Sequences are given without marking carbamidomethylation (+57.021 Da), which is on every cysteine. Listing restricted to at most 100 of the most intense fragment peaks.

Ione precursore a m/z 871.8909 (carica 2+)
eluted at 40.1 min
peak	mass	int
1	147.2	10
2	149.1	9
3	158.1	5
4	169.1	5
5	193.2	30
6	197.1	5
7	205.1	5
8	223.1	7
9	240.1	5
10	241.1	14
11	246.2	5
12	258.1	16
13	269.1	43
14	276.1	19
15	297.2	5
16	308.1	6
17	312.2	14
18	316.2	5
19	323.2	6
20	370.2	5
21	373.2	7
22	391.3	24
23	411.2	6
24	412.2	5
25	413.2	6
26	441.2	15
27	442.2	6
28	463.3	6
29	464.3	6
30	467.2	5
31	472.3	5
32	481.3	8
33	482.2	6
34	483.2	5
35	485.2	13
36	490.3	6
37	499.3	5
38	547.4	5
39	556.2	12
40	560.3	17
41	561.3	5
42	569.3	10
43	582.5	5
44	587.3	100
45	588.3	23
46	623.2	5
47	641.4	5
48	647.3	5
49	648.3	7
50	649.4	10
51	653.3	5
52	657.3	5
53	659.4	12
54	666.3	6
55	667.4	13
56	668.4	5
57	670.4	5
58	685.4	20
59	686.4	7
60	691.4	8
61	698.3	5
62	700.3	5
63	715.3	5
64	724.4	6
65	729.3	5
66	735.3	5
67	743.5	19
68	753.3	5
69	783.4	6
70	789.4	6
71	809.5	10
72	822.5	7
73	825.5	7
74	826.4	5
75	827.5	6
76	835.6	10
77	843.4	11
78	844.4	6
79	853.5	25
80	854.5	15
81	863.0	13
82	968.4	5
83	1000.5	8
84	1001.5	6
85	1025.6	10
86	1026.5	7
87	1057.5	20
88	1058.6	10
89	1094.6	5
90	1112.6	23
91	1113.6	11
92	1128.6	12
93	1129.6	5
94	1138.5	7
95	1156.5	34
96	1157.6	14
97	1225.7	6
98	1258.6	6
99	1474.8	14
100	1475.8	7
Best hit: HMTDAEWEGVPVDEK
Chance of being right: 0.99
Modifications: none | Protein: Kinteoplast poly(A) polymerase complex 1 subunit (Tb11.01.7510, Q381K1) | Taxon: Trypanosoma brucei
Ion assignments:
| m/z | ion |
|---|---|
| 147.2 | y1 |
| 241.1 | a2 |
| 258.1 | y2-H2O |
| 269.1 | b2 |
| 276.1 | y2 |
| 370.2 | b3 |
| 373.2 | y3-H2O |
| 391.3 | y3 |
| 467.2 | b4-H2O |
| 472.3 | y4-H2O |
| 485.2 | b4 |
| 490.3 | y4 |
| 556.2 | b5 |
| 569.3 | y5-H2O |
| 587.3 | y5 |
| 588.3 | y5 M+1 |
| 657.3 | a6 |
| 667.4 | b6-H2O |
| 685.4 | b6 |
| 686.4 | y6 |
| 743.5 | y7 |
| 843.4 | a7 |
| 853.5 | b7-H2O |
| 863.0 | prec-H2O^2 |
| 1000.5 | b8 |
| 1001.5 | b8 M+1 |
| 1057.5 | b9 |
| 1058.6 | y9 |
| 1138.5 | b10-H2O |
| 1156.5 | b10 |
| 1157.6 | b10 M+1 |
| 1258.6 | y11 |
| 1474.8 | y13 |
| 1475.8 | y13 M+1 |

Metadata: Taxon: Trypanosoma brucei. The study asks how the organizer protein RESC14 shapes protein interactions within the RNA editing substrate binding complex in Trypanosoma brucei mitochondria. RESC6 and RESC8 were TurboID-tagged in a RESC14 RNAi background, biotinylated mitochondrial proteins were pulled down with streptavidin, and the parental 29-13 cells served as the negative control. Sample conditions: strain: procyclic form 29-13; material: mitochondrial extract; extract: streptavidin pulldown of biotinylated proteins; genotype: RESC8-TurboID, RESC14 RNAi. Digestion protease: trypsin. Acquisition details: instrument Orbitrap Fusion Lumos, fragmentation HCD. Fragment masses are of low resolution, good to about 0.5 m/z.